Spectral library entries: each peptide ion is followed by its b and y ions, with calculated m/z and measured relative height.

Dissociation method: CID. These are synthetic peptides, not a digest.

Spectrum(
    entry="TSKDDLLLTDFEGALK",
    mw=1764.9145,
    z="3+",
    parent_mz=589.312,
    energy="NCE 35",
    data=[(993.525, 16, "y9"), (987.536, 3, "b9"), (886.488, 34, "b8"), (880.441, 100, "y8"), (832.941, 16, "y15(2+)"), (810.412, 41, "b15(2+)"), (789.425, 3, "y14(2+)"), (779.393, 62, "y7"), (773.404, 84, "b7"), (753.870, 22, "b14(2+)"), (718.351, 6, "b13(2+)"), (689.840, 38, "b12(2+)"), (664.366, 53, "y6"), (660.320, 31, "b6"), (625.319, 12, "b11(2+)"), (553.808, 6, "y10(2+)"), (551.785, 56, "b10(2+)"), (547.236, 6, "b5"), (517.298, 19, "y5"), (497.266, 62, "y9(2+)"), (494.271, 62, "b9(2+)"), (443.748, 84, "b8(2+)"), (440.724, 38, "y8(2+)"), (432.209, 3, "b4"), (388.255, 25, "y4"), (387.206, 19, "b7(2+)"), (317.182, 9, "b3"), (260.197, 9, "y2")]
)

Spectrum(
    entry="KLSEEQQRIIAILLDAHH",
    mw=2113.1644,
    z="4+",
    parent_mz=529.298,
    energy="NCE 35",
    data=[(876.007, 2, "b15(2+)"), (818.452, 2, "y7"), (764.441, 1, "y13(2+)"), (761.951, 54, "b13(2+)"), (705.368, 100, "y6"), (662.697, 9, "y17(3+)"), (653.706, 4, "b17(3+)"), (648.867, 41, "b11(2+)"), (625.002, 5, "y16(3+)"), (613.349, 5, "b10(2+)"), (592.284, 31, "y5"), (556.807, 3, "b9(2+)"), (509.963, 1, "y13(3+)"), (508.303, 2, "b13(3+)"), (479.200, 32, "y4"), (432.914, 2, "b11(3+)"), (409.730, 2, "y7(2+)"), (364.173, 5, "y3"), (353.188, 5, "y6(2+)"), (296.646, 8, "y5(2+)"), (156.077, 1, "y1")]
)

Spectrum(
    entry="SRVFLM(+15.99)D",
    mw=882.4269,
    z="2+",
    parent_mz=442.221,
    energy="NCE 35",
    data=[(750.397, 23, "b6"), (640.301, 7, "y5"), (603.361, 41, "b5"), (541.233, 5, "y4"), (490.277, 14, "b4"), (394.164, 12, "y3"), (375.702, 100, "b6(2+)"), (343.209, 18, "b3"), (281.080, 31, "y2"), (244.140, 7, "b2"), (134.045, 4, "y1")]
)

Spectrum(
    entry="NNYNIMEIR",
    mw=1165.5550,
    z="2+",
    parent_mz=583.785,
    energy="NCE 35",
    data=[(992.451, 10, "b8"), (938.476, 90, "y7"), (879.367, 9, "b7"), (775.413, 97, "y6"), (750.324, 11, "b6"), (661.370, 32, "y5"), (619.283, 38, "b5"), (548.286, 100, "y4"), (526.763, 14, "y8(2+)"), (506.199, 15, "b4"), (469.742, 6, "y7(2+)"), (417.246, 39, "y3"), (392.156, 49, "b3"), (288.203, 28, "y2"), (229.093, 26, "b2"), (175.119, 11, "y1")]
)

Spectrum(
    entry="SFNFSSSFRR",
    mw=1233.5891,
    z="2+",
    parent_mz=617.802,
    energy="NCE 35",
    data=[(1060.485, 100, "b9"), (1000.496, 10, "y8"), (886.453, 14, "y7"), (757.315, 2, "b7"), (739.385, 33, "y6"), (670.283, 2, "b6"), (652.353, 24, "y5"), (583.251, 22, "b5"), (574.286, 33, "y9(2+)"), (565.320, 35, "y4"), (530.746, 12, "b9(2+)"), (500.752, 67, "y8(2+)"), (496.219, 31, "b4"), (478.288, 18, "y3"), (443.730, 39, "y7(2+)"), (370.196, 8, "y6(2+)"), (349.151, 37, "b3"), (331.220, 16, "y2"), (326.680, 4, "y5(2+)"), (235.108, 35, "b2"), (175.119, 12, "y1")]
)

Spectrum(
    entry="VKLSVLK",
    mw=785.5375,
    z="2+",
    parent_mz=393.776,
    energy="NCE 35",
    data=[(687.476, 9, "y6"), (640.439, 7, "b6"), (559.381, 100, "y5"), (527.355, 2, "b5"), (446.297, 11, "y4"), (344.242, 23, "y6(2+)"), (341.255, 4, "b3"), (260.197, 2, "y2"), (228.171, 13, "b2"), (147.113, 4, "y1")]
)

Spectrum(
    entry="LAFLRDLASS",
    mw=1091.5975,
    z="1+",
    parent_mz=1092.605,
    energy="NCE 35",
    data=[(987.562, 100, "b9"), (979.521, 7, "y9"), (908.484, 20, "y8"), (900.530, 29, "b8"), (829.493, 18, "b7"), (761.415, 12, "y7"), (716.409, 94, "b6"), (648.331, 5, "y6"), (601.382, 39, "b5"), (445.281, 5, "b4"), (377.203, 1, "y4"), (332.197, 4, "b3")]
)

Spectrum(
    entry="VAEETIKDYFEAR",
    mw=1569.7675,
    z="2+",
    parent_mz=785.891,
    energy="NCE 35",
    data=[(1400.669, 3, "y11"), (1396.663, 4, "b12"), (1325.626, 24, "b11"), (1271.627, 7, "y10"), (1196.583, 6, "b10"), (1142.584, 39, "y9"), (1049.515, 5, "b9"), (1041.536, 42, "y8"), (928.452, 100, "y7"), (886.452, 36, "b8"), (800.357, 84, "y6"), (771.425, 3, "b7"), (736.357, 32, "y12(2+)"), (700.838, 48, "y11(2+)"), (698.835, 2, "b12(2+)"), (685.330, 74, "y5"), (663.317, 4, "b11(2+)"), (643.330, 15, "b6"), (636.317, 34, "y10(2+)"), (598.795, 6, "b10(2+)"), (571.796, 7, "y9(2+)"), (530.246, 6, "b5"), (525.261, 3, "b9(2+)"), (522.267, 17, "y4"), (521.272, 2, "y8(2+)"), (464.730, 2, "y7(2+)"), (429.198, 5, "b4"), (400.682, 2, "y6(2+)"), (375.199, 5, "y3"), (300.155, 4, "b3"), (246.156, 20, "y2")]
)

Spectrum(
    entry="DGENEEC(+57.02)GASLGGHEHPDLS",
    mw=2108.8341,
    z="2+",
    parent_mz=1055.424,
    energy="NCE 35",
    data=[(1694.708, 1, "y16"), (1679.635, 31, "b16"), (1565.665, 13, "y15"), (1542.576, 9, "b15"), (1436.622, 23, "y14"), (1413.534, 8, "b14"), (1276.475, 28, "b13"), (1219.453, 13, "b12"), (1162.432, 5, "b11"), (1148.533, 47, "y11"), (1061.501, 5, "y10"), (1002.903, 74, "b19(2+)"), (997.911, 100, "y19(2+)"), (969.400, 8, "y18(2+)"), (962.316, 11, "b9"), (948.417, 61, "y9"), (946.361, 62, "b18(2+)"), (904.879, 19, "y17(2+)"), (891.279, 23, "b8"), (888.848, 10, "b17(2+)"), (847.857, 4, "y16(2+)"), (840.321, 15, "b16(2+)"), (834.257, 14, "b7"), (783.336, 6, "y15(2+)"), (771.792, 3, "b15(2+)"), (718.815, 4, "y14(2+)"), (707.270, 2, "b14(2+)"), (697.315, 7, "y6"), (674.226, 4, "b6"), (638.799, 7, "y13(2+)"), (574.770, 1, "y11(2+)"), (568.273, 5, "y5"), (545.184, 5, "b5"), (431.214, 15, "y4")]
)

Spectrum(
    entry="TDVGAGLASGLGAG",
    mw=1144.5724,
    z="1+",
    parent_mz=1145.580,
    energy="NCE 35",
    data=[(1070.548, 100, "b13"), (999.511, 28, "b12"), (942.489, 77, "b11"), (929.505, 10, "y12"), (830.437, 13, "y11"), (829.405, 10, "b10"), (773.415, 3, "y10"), (772.384, 14, "b9"), (702.378, 6, "y9"), (685.352, 19, "b8"), (645.357, 2, "y8"), (614.314, 6, "b7"), (532.273, 8, "y7"), (461.235, 1, "y6")]
)

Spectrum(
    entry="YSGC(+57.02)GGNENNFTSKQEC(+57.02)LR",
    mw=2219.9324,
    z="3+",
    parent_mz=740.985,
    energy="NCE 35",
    data=[(1053.369, 1, "b10"), (1029.442, 31, "y18(2+)"), (1023.918, 2, "b18(2+)"), (1021.510, 6, "y8"), (985.926, 88, "y17(2+)"), (957.415, 23, "y16(2+)"), (920.462, 3, "y7"), (877.400, 100, "y15(2+)"), (848.889, 27, "y14(2+)"), (833.430, 2, "y6"), (820.378, 12, "y13(2+)"), (763.357, 13, "y12(2+)"), (705.335, 16, "y5"), (698.836, 11, "y11(2+)"), (696.241, 2, "b7"), (641.814, 6, "y10(2+)"), (584.793, 5, "y9(2+)"), (577.276, 4, "y4"), (525.176, 1, "b5"), (511.258, 6, "y8(2+)"), (468.155, 4, "b4"), (460.735, 2, "y7(2+)"), (448.234, 3, "y3"), (417.219, 2, "y6(2+)"), (308.124, 1, "b3"), (251.103, 5, "b2")]
)

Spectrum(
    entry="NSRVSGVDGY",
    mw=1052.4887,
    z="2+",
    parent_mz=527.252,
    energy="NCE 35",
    data=[(872.422, 27, "b9"), (852.421, 6, "y8"), (815.401, 35, "b8"), (700.374, 100, "b7"), (696.320, 6, "y7"), (601.305, 7, "b6"), (597.251, 15, "y6"), (544.284, 25, "b5"), (510.219, 20, "y5"), (470.230, 2, "y9(2+)"), (457.252, 23, "b4"), (453.198, 3, "y4"), (436.715, 19, "b9(2+)"), (426.714, 2, "y8(2+)"), (408.204, 8, "b8(2+)"), (358.183, 7, "b3"), (354.130, 38, "y3"), (350.690, 2, "b7(2+)"), (272.646, 1, "b5(2+)"), (239.103, 22, "y2"), (202.082, 2, "b2"), (182.081, 22, "y1")]
)